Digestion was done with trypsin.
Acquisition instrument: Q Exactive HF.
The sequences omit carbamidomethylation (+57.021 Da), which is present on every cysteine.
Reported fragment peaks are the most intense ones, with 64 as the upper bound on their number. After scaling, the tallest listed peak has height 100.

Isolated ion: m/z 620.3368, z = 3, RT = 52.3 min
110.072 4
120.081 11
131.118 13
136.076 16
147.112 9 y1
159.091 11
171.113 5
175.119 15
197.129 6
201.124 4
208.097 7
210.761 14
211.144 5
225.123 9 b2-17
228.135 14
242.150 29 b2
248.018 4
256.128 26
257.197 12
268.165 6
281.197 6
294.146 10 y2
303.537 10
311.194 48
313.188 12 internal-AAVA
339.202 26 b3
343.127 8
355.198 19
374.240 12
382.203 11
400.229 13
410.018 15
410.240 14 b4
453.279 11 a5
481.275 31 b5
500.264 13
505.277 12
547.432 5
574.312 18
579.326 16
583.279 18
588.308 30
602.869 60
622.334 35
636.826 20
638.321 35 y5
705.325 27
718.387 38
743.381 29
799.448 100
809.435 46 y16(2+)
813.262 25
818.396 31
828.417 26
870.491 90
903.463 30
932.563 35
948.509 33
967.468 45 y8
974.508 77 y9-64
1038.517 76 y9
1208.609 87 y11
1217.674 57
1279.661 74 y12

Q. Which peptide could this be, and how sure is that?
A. LQPAAVAAVADTLKDTM[+15.9949]K, almost certain, 99%